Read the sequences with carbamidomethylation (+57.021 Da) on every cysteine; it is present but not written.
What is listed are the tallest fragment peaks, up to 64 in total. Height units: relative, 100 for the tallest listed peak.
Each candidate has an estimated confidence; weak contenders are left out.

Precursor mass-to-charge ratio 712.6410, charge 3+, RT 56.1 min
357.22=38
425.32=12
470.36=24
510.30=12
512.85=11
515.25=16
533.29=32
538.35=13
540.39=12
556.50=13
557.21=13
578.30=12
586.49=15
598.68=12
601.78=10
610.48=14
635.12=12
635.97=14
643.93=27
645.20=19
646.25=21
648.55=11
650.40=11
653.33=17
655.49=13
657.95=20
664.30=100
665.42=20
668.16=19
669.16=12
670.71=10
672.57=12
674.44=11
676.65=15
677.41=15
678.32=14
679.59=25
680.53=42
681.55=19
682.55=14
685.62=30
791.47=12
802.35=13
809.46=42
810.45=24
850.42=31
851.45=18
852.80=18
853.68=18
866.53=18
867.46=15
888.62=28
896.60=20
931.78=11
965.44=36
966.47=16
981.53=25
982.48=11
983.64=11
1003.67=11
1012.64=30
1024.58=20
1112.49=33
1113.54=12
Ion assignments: 533.29: y4 | 664.30: y5 | 850.42: y6 | 965.44: y7 | 1112.49: y8 | 983.64: y16++ | 538.35: b5 | 653.33: b6 | 809.46: b8 | 1024.58: b10 | 512.85: b10++ | 586.49: b11++ | 643.93: b12++ | 802.35: b14++ | 515.25: y4-H2O | 510.30: a5 | 665.42: y5 M+1 | 810.45: b8 M+1 | 851.45: y6 M+1 | 966.47: y7 M+1 | 1113.54: y8 M+1
Peptide matches:
1) IGETHDGVSQM(ox)DWMEQEK	70%
2) IGETHDGVSQMDWM(ox)EQEK	25%
Same sequence; the site is what is uncertain.
Protein's organism: Mesomycoplasma hyopneumoniae
Observed mass: 2134.901 Da

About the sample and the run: The study covers Mesomycoplasma hyopneumoniae 232 and Mycoplasma feriruminatoris. Sample details: strain: 232; material: cells; medium: Hayflick medium without glucose with 0.5% sodium pyruvate; time: 48 h growth. Proteolytic enzyme: trypsin. Mass spectrometer LTQ Orbitrap Velos, fragmentation CID. Fragments were measured at unit resolution, so match them within 0.5 m/z.